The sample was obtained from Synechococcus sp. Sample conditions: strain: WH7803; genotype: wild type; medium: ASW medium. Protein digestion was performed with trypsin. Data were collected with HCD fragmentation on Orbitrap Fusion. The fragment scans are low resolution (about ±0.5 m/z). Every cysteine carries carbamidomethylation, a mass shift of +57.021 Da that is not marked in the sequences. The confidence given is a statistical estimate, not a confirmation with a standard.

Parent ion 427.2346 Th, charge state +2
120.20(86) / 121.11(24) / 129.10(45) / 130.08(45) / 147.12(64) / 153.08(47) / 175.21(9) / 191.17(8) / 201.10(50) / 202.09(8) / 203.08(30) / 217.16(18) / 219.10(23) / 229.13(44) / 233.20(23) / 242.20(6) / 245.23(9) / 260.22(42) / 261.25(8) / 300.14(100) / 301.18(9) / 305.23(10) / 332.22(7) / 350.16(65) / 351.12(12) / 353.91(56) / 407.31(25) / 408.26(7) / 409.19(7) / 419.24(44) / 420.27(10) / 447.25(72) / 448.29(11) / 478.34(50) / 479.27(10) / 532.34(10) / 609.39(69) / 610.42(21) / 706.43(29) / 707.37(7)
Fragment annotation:
- y1 +K, 147.12
- y2 +I, 260.22
- y3 +F, 407.31
- y4 +A, 478.34
- y5 +M, 609.39
- y5++, 305.23
- y6 +P, 706.43
- y6++, 353.91
- b2 +FP, 245.23
- b4 +MA, 447.25
- b6 +FI, 707.37
- y1-H2O, 129.10
- y2-H2O, 242.20
- a2, 217.16
- y3 M+1, 408.26
- b4 M+1, 448.29
- y4 M+1, 479.27
- y5 M+1, 610.42
ID: FPMAFIK
Certainty: high
Alternatives: none in contention
Mods: none
Monoisotopic mass: 852.4568 Da
Precursor mass error: -2.5 ppm
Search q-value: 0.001